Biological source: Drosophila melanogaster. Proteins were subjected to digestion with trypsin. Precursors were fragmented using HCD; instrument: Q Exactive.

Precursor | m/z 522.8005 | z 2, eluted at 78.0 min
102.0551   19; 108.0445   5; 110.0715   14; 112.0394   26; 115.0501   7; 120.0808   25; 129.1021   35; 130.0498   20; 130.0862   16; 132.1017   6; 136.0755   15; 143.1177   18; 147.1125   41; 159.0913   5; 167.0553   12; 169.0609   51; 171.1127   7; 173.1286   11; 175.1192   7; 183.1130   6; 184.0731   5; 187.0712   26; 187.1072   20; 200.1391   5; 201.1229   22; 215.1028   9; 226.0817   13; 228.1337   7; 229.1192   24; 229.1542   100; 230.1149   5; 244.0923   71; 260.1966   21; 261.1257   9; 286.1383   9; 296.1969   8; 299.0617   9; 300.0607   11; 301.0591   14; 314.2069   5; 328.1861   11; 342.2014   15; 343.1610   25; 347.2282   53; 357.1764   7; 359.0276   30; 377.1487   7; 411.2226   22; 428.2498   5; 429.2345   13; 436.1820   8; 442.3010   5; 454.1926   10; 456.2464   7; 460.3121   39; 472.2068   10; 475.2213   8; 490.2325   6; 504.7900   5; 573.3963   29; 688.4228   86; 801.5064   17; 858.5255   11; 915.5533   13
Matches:
1) [Acetyl]-SGGLDILSLK (0.99)
Modifications: acetylation on the N-terminus; Chemical formula: C46H81N11O16; Calculated monoisotopic mass: 1043.5863 Da; Precursor error: +0.2 ppm; Explained intensity: 65%; Cleavages seen: 9 of 9; Neutral mass: 1043.586 Da
Fragment matches:
102.0551   19 a1; 108.0445   5 n/a; 110.0715   14 n/a; 112.0394   26 n/a; 115.0501   7 int(GG); 120.0808   25 n/a; 129.1021   35 y1-18; 130.0498   20 b1; 130.0862   16 y1-17; 132.1017   6 n/a; 136.0755   15 n/a; 143.1177   18 int(GL-28); 147.1125   41 y1; 159.0913   5 n/a; 167.0553   12 n/a; 169.0609   51 b2-18; 171.1127   7 int(GL); 173.1286   11 int(LS-28); 175.1192   7 n/a; 183.1130   6 int(LS-18); 184.0731   5 n/a; 187.0712   26 b2; 187.1072   20 n/a; 200.1391   5 n/a; 201.1229   22 int(LS); 215.1028   9 n/a; 226.0817   13 b3-18; 228.1337   7 int(GGL); 229.1192   24 int(LD); 229.1542   100 n/a; 230.1149   5 n/a; 244.0923   71 b3; 260.1966   21 y2; 261.1257   9 n/a; 286.1383   9 int(GLD); 296.1969   8 int(ILS-18); 299.0617   9 n/a; 300.0607   11 n/a; 301.0591   14 n/a; 314.2069   5 int(ILS); 328.1861   11 n/a; 342.2014   15 int(LDI); 343.1610   25 int(GGLD); 347.2282   53 y3; 357.1764   7 b4; 359.0276   30 n/a; 377.1487   7 n/a; 411.2226   22 n/a; 428.2498   5 n/a; 429.2345   13 int(DILS); 436.1820   8 n/a; 442.3010   5 y4-18; 454.1926   10 b5-18; 456.2464   7 n/a; 460.3121   39 y4; 472.2068   10 b5; 475.2213   8 n/a; 490.2325   6 n/a; 504.7900   5 n/a; 573.3963   29 y5; 688.4228   86 y6; 801.5064   17 y7; 858.5255   11 y8; 915.5533   13 y9